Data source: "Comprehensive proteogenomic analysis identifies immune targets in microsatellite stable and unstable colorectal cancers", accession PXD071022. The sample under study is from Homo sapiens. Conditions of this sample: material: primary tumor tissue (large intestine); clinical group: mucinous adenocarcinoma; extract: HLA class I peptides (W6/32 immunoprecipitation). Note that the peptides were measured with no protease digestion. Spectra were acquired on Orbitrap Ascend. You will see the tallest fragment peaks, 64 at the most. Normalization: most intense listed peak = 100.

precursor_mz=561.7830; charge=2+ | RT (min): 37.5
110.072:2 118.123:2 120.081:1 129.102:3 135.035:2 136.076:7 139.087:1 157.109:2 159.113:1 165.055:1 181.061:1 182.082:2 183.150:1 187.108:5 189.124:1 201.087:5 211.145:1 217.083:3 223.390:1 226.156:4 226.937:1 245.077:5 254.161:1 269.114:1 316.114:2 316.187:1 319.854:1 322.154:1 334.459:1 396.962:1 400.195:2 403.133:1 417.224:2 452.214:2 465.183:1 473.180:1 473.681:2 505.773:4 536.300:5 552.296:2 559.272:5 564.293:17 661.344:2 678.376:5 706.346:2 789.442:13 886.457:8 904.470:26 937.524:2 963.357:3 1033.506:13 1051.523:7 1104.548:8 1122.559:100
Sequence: RPYFPKDEA
Estimated confidence: almost certain
Not ruled out: n/a
Formula: C52H75N13O15 | Monoisotopic mass: 1121.5506 Da | Error: +0.8 ppm | Intensity explained: 71% | Bonds covered: 7 of 8 | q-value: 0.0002 | Neutral mass: 1121.551 Da | Order not fixed by the main ion series: R1-P2
Fragment annotation: 120.081 is Imm-F; 136.076 is Imm-Y; 201.087 is y2-H2O; 254.161 is b2; 316.114 is y3-H2O; 400.195 is b3-NH3; 417.224 is b3; 536.300 is a4; 559.272 is y5; 564.293 is b4; 661.344 is b5; 706.346 is y6; 789.442 is b6; 886.457 is b7-H2O; 904.470 is b7; 1033.506 is b8; 1122.559 is p